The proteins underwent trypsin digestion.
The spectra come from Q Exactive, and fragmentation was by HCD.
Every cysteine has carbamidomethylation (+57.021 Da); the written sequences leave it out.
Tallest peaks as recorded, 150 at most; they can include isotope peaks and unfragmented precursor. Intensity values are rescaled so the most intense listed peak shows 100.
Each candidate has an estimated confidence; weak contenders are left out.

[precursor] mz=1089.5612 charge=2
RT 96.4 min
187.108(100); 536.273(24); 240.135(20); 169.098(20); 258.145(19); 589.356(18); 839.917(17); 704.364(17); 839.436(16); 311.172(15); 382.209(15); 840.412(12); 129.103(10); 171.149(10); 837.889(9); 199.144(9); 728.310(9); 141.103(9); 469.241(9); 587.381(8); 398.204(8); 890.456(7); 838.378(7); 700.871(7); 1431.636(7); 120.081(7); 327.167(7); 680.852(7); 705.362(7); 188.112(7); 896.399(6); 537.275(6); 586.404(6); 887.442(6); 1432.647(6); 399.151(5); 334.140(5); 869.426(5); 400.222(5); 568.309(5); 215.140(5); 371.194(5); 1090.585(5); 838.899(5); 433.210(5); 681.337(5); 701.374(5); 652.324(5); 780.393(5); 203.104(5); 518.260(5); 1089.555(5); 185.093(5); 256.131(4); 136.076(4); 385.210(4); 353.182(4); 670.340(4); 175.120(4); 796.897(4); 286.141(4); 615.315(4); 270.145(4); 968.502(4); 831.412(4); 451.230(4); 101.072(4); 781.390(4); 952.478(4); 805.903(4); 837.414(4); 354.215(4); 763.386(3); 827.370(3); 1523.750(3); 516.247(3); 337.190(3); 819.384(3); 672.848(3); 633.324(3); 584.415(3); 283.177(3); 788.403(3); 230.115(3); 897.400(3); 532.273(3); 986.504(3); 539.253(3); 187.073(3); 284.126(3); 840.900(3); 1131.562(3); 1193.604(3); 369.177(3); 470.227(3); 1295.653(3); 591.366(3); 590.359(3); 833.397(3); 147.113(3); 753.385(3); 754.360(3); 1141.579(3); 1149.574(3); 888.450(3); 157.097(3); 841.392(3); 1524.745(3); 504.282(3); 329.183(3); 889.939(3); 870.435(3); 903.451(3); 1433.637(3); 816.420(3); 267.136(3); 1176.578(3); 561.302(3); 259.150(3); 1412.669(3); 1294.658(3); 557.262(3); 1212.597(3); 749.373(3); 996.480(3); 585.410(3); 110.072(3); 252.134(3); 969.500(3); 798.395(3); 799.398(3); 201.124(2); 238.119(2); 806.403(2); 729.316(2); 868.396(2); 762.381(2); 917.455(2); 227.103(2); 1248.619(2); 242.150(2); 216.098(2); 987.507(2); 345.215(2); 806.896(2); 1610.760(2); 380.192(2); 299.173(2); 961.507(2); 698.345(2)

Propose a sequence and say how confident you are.
VVGEFTFGDKLTTQSPAAAAPA
Estimated confidence: confident, 99%

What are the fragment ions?
mz,ion
187.108,y2
240.135,y3-H2O
169.098,y2-H2O
258.145,y3
311.172,y4-H2O
382.209,int. PAAAA
171.149,a2
199.144,b2
120.081,F immonium
327.167,int. SPAA
188.112,y2 isotope
334.140,int. GEF
400.222,y5
568.309,y7
433.210,int. VGEF
780.393,b7
1089.555,prec++
256.131,int. SPA
385.210,b4
796.897,b15-H2O++
286.141,int. VGE
615.315,b6-H2O
101.072,Q immonium
781.390,b7 isotope
952.478,b19-NH3++
805.903,b15++
837.414,b8
1523.750,b14
633.324,b6
532.273,b5
1193.604,b11
1295.653,b12 isotope
753.385,b14-H2O++
1524.745,b14 isotope
504.282,a5
329.183,y4
889.939,b17++
1176.578,b11-NH3
259.150,y3 isotope
1294.658,b12
238.119,int. SPA-H2O
806.403,b15++ isotope
762.381,b14++

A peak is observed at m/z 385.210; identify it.
m/z 385.210 = b4; the first 4 residues (VVGE), charge 1+.

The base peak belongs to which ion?
At m/z 187.108: y2, corresponding to the last 2 residues (PA), charge 1+.